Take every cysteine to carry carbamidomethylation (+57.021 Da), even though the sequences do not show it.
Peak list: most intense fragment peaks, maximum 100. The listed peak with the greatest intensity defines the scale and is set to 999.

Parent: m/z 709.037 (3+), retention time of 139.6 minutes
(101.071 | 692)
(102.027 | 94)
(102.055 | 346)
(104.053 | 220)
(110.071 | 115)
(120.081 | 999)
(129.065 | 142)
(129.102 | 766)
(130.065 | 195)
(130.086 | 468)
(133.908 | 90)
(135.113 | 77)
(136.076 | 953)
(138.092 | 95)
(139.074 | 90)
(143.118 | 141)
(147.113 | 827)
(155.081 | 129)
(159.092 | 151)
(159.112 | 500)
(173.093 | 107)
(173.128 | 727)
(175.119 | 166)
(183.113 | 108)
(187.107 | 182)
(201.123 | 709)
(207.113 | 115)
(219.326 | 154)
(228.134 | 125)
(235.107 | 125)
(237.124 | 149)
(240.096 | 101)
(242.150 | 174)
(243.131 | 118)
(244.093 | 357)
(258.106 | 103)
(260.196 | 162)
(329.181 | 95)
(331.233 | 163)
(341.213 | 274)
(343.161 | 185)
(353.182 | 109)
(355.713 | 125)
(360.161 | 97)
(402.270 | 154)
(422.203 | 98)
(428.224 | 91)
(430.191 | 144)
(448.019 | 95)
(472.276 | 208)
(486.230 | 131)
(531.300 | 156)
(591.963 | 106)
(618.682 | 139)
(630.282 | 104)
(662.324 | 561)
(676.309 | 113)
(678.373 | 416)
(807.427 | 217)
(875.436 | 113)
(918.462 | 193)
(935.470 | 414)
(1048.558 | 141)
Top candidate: VTYGTEGLQQLQEFEAAIK
Probability correct: 0.90
Modifications: none
Monoisotopic mass: 2124.0739 Da
Cleavages seen: 9 of 18
Source protein: A-kinase anchor protein 9 (AKAP9, Q99996)
Position in protein: 183-201
Organism: Homo sapiens
Measured neutral mass: 2124.089 Da
Fragment matches: 120.081 -> imm(F); 136.076 -> imm(Y); 147.113 -> y1; 129.102 -> y1-H2O; 173.128 -> a2; 201.123 -> b2; 101.071 -> imm(Q); 130.086 -> y1-NH3; 678.373 -> y6; 935.470 -> y8; 102.055 -> imm(E); 807.427 -> y7; 918.462 -> y8-NH3; 242.150 -> int(LQ); 331.233 -> y3; 260.196 -> y2; 402.270 -> y4; 1048.558 -> y9; 183.113 -> b2-H2O; 258.106 -> int(QE); 240.096 -> int(QE-H2O)

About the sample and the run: Species: Homo sapiens. Protease for the digest: trypsin. The fragments were produced by HCD.